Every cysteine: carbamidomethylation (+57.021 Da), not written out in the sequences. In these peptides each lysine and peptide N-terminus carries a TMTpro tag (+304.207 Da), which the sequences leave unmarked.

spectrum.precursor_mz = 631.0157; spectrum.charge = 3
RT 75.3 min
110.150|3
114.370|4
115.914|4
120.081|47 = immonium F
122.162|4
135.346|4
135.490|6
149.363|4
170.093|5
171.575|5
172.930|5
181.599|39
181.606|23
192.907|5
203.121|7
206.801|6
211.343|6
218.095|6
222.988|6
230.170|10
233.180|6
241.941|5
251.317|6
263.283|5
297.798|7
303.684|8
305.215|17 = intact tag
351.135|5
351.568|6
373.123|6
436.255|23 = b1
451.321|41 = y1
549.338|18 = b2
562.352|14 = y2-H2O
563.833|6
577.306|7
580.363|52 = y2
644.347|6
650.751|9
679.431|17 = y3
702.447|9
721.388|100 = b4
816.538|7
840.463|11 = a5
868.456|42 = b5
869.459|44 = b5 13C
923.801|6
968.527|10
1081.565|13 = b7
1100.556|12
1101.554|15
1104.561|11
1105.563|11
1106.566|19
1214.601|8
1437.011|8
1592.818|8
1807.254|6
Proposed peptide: MLGDFVNMVEK
Match probability: 99%
Calculated mass: 1890.0240 Da
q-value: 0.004
Termini: one end was not made by the enzyme
Order not fixed by the main ion series: G3-D4, V6-N7

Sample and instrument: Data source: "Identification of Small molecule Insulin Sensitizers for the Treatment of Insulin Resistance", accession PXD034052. Taxon: Mus musculus. The proteins were cleaved with trypsin. Fragmentation was carried out by HCD, with Orbitrap Eclipse as the instrument.